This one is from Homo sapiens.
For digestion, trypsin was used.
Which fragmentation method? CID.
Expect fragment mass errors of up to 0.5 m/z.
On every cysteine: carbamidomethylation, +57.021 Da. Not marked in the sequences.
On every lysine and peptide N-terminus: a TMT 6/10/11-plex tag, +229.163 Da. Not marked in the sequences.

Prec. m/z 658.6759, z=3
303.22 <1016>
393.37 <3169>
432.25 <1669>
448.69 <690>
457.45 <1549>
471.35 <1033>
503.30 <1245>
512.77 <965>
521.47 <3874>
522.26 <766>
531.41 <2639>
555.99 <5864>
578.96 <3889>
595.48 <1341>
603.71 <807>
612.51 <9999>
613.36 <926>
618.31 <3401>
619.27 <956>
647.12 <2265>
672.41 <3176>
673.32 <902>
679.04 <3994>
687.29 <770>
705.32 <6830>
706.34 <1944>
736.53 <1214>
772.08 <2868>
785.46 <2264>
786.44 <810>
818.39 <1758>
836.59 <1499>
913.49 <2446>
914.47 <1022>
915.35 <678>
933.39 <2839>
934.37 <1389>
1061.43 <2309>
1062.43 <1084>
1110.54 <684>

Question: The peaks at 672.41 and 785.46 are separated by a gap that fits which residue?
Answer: They sit 113.05 apart, and that matches leucine or isoleucine (L/I) (residue mass 113.08).

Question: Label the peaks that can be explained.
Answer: y6 (705.32) | b10++ (679.04) | b8++ (578.96) | b7++ (521.47) | y5 (618.31) | b4 (672.41) | b5++ (393.37) | b12++ (772.08) | y8 (933.39) | y9++ (531.41) | b6 (913.49) | y9 (1061.43) | b5 (785.46) | y6 M+1 (706.34) | y7 (818.39) | y3 (432.25) | b6++ (457.45) | b13++ (836.59) | y8 M+1 (934.37) | y10++ (595.48) | y4 (503.30) | b11++ (736.53) | y9 M+1 (1062.43) | b2 (471.35) | b6 M+1 (914.47) | y2 (303.22) | y5 M+1 (619.27) | b4 M+1 (673.32) | b5 M+1 (786.44) | y6-H2O (687.29)

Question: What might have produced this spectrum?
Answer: QISNLQQS(fo)ISDAEQR
Conf.: 0.90

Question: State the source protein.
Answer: Keratin, type II cytoskeletal 1 (KRT1, P04264), residues 418 to 432.

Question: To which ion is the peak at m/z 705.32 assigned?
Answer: For m/z 705.32, the assignment is y6: the last 6 residues (SDAEQR), charge 1+.

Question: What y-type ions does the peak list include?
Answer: y2, y3, y4, y5, y6, y7, y8, y9 and y10.

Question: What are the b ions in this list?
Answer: b2, b4, b5, b6, b7, b8, b10, b11, b12 and b13.